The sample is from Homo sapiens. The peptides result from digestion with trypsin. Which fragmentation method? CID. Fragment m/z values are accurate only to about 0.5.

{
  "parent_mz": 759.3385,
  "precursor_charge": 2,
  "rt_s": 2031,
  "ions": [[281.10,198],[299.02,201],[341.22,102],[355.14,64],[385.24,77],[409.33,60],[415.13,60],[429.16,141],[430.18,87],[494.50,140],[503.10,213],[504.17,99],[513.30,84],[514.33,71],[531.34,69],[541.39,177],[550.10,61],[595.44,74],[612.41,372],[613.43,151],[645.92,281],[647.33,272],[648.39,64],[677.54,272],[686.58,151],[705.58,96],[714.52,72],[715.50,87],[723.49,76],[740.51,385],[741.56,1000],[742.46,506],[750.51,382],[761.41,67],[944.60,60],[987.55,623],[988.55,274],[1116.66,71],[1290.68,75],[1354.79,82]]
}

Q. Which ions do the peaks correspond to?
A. 647.33 -> y5; 761.41 -> y6 +N; 987.55 -> y8 +PE; 494.50 -> y8^2; 1116.66 -> y9 +E; 1290.68 -> y10 +C[Propionamide]; 645.92 -> y10^2; 531.34 -> b4; 385.24 -> b3-17; 513.30 -> b4-18; 503.10 -> a4; 686.58 -> b11^2 or y11-18^2; 750.51 -> precursor-18^2; 648.39 -> y5 M+1; 988.55 -> y8 M+1

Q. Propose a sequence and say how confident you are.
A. QVC[Propionamide]EPENPC[Carbamidomethyl]KDK
P(correct): 90%
Alternative assignments: none close

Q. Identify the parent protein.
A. Thrombospondin-2 (THBS2, P35442), residues 644 to 655.

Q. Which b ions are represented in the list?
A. b4.

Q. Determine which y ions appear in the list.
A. y5, y6, y8, y9 and y10.

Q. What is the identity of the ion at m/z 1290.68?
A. The ion y10 accounts for m/z 1290.68: the last 10 residues (CEPENPCKDK), charge 1+.